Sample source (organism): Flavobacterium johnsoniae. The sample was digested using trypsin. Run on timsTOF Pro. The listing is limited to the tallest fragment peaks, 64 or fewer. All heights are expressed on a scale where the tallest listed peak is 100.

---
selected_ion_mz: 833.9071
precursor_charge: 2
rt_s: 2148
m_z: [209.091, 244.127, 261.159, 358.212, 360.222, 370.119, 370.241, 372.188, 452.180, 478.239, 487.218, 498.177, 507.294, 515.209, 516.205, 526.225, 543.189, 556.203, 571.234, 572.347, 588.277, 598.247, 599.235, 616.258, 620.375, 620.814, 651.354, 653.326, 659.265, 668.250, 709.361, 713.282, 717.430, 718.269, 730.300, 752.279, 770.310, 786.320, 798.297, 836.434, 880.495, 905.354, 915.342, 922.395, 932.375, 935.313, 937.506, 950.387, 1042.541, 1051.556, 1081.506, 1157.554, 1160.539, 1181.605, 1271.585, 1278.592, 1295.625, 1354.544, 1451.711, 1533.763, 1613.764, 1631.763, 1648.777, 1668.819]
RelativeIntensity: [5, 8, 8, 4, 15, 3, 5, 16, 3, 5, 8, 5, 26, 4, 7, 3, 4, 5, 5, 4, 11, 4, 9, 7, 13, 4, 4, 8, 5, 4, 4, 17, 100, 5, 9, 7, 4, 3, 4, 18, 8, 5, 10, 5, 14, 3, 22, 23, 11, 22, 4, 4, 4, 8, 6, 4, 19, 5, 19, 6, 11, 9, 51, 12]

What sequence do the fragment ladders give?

With m/z 833.9071 and charge 2+, the precursor has a neutral mass of 1665.800 Da.

The y series is read from the C-terminus and starts from water plus a proton (19.018):
y2 261.159: +242.141 = possibly E + L/I, or K + N
y3 360.222: +99.063 = V
y4 507.294: +147.072 = F
y5 620.375: +113.081 = L/I
y6 717.430: +97.055 = P
y7 880.495: +163.065 = Y
y8 937.506: +57.011 = G
y9 1051.556: +114.050 = N
y11 1295.625: +244.069 = possibly D + E, or M(+15.99) + P
y ion 1451.711: +156.086 = possibly R, or G + V
From the final y ion to the whole peptide (MH+): 215.10 = possibly N + T, or Q + S

Stepping through the b ions from the N-terminus, beginning from a proton (1.007):
b ion 372.188: +371.181 = residues left unassigned
b ion 487.218: +115.030 = D
b ion 616.258: +129.040 = E
b ion 730.300: +114.042 = N
b ion 950.387: +220.087 = possibly G + Y

From these steps alone: [gap 215.10][gap 156.086]DENGYPLFV[gap 242.141]. Any L could be I.

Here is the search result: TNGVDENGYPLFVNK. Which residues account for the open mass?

215.10 = TN (calculated 215.091)
156.086 = GV (calculated 156.090)
242.141 = NK (calculated 242.138)
Its calculated mass is 1665.800 Da, and the precursor gives 1665.800.

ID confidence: 99%
Explained peaks:
m/z 244.127: y2-NH3+
m/z 261.159: y2+
m/z 358.212: internal PLF
m/z 360.222: y3+
m/z 372.188: b4+
m/z 487.218: b5+
m/z 507.294: y4+
m/z 598.247: b6-H2O+
m/z 599.235: b6-NH3+
m/z 616.258: b6+
m/z 620.375: y5+
m/z 713.282: b7-NH3+
m/z 717.430: y6+
m/z 730.300: b7+
m/z 880.495: y7+
m/z 922.395: a9+
m/z 932.375: b9-H2O+
m/z 937.506: y8+
m/z 950.387: b9+
m/z 1051.556: y9+
m/z 1278.592: y11-NH3+
m/z 1295.625: y11+
m/z 1451.711: y13+